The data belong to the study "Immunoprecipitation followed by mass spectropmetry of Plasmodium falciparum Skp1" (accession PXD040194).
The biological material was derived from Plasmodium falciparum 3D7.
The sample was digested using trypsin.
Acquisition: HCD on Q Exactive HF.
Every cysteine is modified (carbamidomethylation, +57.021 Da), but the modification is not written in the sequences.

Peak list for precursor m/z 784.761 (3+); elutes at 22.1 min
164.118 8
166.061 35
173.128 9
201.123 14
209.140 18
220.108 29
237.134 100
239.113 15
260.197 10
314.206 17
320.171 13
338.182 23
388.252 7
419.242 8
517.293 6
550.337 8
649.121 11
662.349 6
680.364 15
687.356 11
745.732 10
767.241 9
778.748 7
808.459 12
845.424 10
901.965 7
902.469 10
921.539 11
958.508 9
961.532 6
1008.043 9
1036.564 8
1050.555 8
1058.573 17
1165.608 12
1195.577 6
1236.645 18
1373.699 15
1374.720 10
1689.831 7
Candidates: {"VHTVLISTQHAEDIKYEQLK": 0.99}
Modifications: none
Formula: C105H170N28O33
Explained intensity: 77%
Backbone bonds with an ion: 15 of 19
Observed mass: 2351.261 Da
Order taken from the database: V1-H2, S7-Q9, L19-K20
Interpreted peaks: 173.13 (internal-TV-CO); 201.12 (internal-TV); 209.14 (a2); 237.13 (b2); 239.11 (internal-HT); 260.20 (y2); 314.21 (internal-TVL); 320.17 (b3-H2O); 338.18 (b3); 388.25 (y3); 419.24 (b4-H2O); 517.29 (y4); 550.34 (b5); 662.35 (y5-H2O); 680.36 (y5); 687.36 (y11^2); 778.75 (precursor-H2O^3); 808.46 (y6); 845.42 (y14^2); 901.97 (y15^2); 902.47 (y15^2+i); 921.54 (y7); 958.51 (y16^2); 1008.04 (y17^2); 1036.56 (y8); 1058.57 (y18^2); 1165.61 (y9); 1236.65 (y10); 1373.70 (y11); 1689.83 (y14)